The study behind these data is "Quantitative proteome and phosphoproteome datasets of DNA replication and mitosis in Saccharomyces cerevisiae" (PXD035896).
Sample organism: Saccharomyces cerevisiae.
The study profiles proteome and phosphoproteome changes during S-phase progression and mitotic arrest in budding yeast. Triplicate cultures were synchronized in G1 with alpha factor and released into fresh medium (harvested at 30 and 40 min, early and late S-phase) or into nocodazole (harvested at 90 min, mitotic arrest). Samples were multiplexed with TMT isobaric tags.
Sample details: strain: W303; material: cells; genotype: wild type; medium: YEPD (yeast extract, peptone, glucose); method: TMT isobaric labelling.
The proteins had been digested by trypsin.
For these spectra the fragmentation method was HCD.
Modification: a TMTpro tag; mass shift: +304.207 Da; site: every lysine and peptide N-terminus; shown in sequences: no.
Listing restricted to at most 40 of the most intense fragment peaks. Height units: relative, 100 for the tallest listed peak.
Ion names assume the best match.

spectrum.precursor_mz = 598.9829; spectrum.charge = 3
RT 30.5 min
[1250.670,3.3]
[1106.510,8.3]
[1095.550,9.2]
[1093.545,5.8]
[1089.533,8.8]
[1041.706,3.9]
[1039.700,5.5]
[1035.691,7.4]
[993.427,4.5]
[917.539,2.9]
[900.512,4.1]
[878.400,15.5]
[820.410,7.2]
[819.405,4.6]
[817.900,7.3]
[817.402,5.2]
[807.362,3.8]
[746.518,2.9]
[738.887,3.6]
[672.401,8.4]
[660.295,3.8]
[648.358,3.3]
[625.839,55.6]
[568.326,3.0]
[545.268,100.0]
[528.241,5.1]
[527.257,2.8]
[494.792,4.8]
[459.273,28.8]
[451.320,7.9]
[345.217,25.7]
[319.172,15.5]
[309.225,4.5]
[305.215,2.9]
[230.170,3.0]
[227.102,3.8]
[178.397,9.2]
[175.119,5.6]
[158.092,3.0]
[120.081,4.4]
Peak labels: [(175.119, "y1"), (319.172, "y3"), (545.268, "y5"), (660.295, "y6"), (807.362, "y7"), (878.400, "y8"), (993.427, "y9"), (1106.510, "y10"), (345.217, "b3²⁺"), (917.539, "b5"), (459.273, "b5²⁺"), (494.792, "b6²⁺"), (568.326, "b7²⁺"), (1250.670, "b8"), (625.839, "b8²⁺"), (738.887, "b10²⁺"), (158.092, "y1-NH3"), (527.257, "y5-H2O"), (528.241, "y5-NH3"), (672.401, "b3-NH3"), (900.512, "b5-NH3"), (227.102, "int(PE)"), (120.081, "imm(F)"), (305.215, "tag ion")]
Proposed sequence: RIDIDAFDPESGR
Confidence in the match: high
Modifications: only the fixed ones; Molecular formula: C71[13C]7H124N20[15N]2O26; Mass error: +2.0 ppm; Share of listed intensity explained: 77%; Bond coverage: 8 of 12; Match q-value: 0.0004; Neutral mass: 1793.927 Da; Order not fixed by the main ion series: R1-D3, P9-E10, S11-G12